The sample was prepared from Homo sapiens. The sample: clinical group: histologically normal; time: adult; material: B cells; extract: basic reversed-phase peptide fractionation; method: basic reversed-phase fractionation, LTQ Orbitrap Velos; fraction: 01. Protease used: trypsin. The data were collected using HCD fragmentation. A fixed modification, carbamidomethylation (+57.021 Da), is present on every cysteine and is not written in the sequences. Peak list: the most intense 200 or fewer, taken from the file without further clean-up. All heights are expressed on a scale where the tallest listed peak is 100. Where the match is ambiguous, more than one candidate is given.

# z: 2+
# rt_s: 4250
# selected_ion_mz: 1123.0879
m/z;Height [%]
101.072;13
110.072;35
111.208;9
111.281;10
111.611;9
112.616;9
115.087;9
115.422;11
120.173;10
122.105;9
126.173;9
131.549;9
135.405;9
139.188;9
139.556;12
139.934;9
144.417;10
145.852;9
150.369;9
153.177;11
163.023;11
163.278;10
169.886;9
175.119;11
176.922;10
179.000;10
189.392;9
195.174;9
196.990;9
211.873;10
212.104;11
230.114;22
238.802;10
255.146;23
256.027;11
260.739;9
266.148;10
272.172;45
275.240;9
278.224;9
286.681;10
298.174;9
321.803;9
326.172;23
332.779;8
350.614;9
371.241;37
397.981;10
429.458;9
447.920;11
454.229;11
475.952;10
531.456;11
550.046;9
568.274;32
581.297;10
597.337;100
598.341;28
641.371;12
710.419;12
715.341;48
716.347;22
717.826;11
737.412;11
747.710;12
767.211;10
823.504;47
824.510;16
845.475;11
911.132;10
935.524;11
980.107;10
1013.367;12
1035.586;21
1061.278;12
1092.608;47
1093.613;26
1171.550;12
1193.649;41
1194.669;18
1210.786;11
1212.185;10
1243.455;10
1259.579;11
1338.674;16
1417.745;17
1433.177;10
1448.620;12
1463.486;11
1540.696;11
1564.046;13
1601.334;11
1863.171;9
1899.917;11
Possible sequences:
1. [-17.0265]-QLTQNFLSHTGPDLIPEVPR	0.99
Modifications: cyclisation to pyroglutamate on the N-terminus
Molecular formula: C101H157N27O31
Calculated monoisotopic mass: 2244.1539 Da
Matched intensity: 49%
Backbone bonds with an ion: 14 of 19
Organism: Homo sapiens
Observed mass: 2244.161 Da
Peak identities: y1 (175.119), y2 (272.172), y3 (371.241), y5 (597.337), y6 (710.419), y7 (823.504), y9 (1035.586), y10 (1092.608), y11 (1193.649), y13 (1417.745), b3 (326.172), b4 (454.229), b5 (568.274), b6 (715.341), y2-17 (255.146), a3 (298.174), int(TQ-18) (212.104), int(TQ) (230.114), imm Q (101.072), imm H (110.072), y5+i (598.341), b6+i (716.347), y7+i (824.510), y10+i (1093.613)